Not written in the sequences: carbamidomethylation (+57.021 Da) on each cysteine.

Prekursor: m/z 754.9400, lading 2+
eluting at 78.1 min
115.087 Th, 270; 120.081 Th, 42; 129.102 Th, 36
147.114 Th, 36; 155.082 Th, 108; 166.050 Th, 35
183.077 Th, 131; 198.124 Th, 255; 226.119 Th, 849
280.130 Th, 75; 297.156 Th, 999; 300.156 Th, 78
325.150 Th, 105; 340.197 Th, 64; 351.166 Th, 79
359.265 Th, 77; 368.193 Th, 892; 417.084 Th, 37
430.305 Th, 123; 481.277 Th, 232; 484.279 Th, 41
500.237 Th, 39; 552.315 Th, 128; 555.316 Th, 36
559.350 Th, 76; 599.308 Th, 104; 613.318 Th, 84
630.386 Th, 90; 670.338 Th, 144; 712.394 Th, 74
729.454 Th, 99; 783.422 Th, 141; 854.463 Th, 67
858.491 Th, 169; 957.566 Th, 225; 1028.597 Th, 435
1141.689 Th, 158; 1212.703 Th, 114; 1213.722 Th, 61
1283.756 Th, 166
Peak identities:
147.114,y1 +K
359.265,y3 +LV
430.305,y4 +A
559.350,y5 +E
630.386,y6 +A
729.454,y7 +V
858.491,y8 +E
957.566,y9 +V
1028.597,y10 +A
1141.689,y11 +I
1212.703,y12 +A
1283.756,y13 +A
226.119,b2 +(+26)-AQ
297.156,b3 +A
368.193,b4 +A
481.277,b5 +I
552.315,b6 +A
129.102,y1-H2O
280.130,b3-NH3
351.166,b4-NH3
198.124,a2
340.197,a4
300.156,int(AVE)
Sequence: (+26)-AQAAIAVEVAEALVK
How sure: 85%
Precursor mass error: +2.9 ppm
Source protein: ATP synthase F(1) complex subunit delta, mitochondrial (ATPsyndelta, Q9W2X6)
Residues: 140-154
Taxon: Drosophila melanogaster

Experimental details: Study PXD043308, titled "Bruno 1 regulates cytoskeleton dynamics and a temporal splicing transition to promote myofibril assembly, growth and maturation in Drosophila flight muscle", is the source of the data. The origin of the sample is Drosophila melanogaster. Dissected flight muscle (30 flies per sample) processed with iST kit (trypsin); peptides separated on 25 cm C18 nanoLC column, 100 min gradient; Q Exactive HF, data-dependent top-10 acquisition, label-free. The protease used was trypsin. Instrument and fragmentation method: Q Exactive HF, HCD.